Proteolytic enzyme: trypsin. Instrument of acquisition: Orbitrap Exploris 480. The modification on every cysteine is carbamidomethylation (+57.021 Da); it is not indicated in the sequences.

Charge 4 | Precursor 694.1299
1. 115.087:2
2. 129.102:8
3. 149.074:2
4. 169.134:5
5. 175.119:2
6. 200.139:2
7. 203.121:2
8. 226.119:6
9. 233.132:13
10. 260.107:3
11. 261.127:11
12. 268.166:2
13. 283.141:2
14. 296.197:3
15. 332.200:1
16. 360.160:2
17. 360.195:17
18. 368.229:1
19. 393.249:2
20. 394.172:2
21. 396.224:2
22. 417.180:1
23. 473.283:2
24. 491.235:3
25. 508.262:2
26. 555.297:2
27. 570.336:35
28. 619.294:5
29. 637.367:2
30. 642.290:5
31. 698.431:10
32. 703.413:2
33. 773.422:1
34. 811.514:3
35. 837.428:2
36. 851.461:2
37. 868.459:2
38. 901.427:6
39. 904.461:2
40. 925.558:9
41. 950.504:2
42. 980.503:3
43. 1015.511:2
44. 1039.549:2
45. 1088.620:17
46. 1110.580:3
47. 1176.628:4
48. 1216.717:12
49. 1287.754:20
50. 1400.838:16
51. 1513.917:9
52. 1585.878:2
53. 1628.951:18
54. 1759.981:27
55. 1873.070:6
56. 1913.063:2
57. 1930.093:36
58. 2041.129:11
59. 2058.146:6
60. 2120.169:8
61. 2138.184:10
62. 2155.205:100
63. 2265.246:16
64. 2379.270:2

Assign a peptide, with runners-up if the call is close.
{"M(+15.99)LVMQPQGLMDIIAKYNIKPGAVAR": "99%"}

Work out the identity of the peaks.
175.119 -> y1, 200.139 -> internal AK, 226.119 -> internal QP, 233.132 -> a2, 260.107 -> internal MQ, 261.127 -> b2, 283.141 -> internal PQG, 296.197 -> b3-CH4SO, 332.200 -> a3, 360.160 -> internal LMD, 360.195 -> b3, 396.224 -> internal PQGL, 417.180 -> internal GLMD, 473.283 -> y5, 491.235 -> b4, 555.297 -> b5-CH4SO, 570.336 -> y6, 619.294 -> b5, 642.290 -> internal PQGLMD, 698.431 -> y7, 811.514 -> y8, 837.428 -> b8-CH4SO, 901.427 -> b8, 925.558 -> y9, 1088.620 -> y10, 1216.717 -> y11, 1287.754 -> y12, 1400.838 -> y13, 1513.917 -> y14, 1628.951 -> y15, 1759.981 -> y16, 1873.070 -> y17, 1913.063 -> y18-NH3, 1930.093 -> y18, 2041.129 -> y19-NH3, 2058.146 -> y19, 2138.184 -> y20-NH3, 2155.205 -> y20, 2265.246 -> y21-H2O

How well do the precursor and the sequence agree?
Expected m/z 694.1286; deviation +1.9 ppm.

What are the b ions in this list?
b2, b3, b4, b5 and b8.

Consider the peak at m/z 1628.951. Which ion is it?
m/z 1628.951 is identified as y15, representing the last 15 residues (DIIAKYNIKPGAVAR), charge 1+.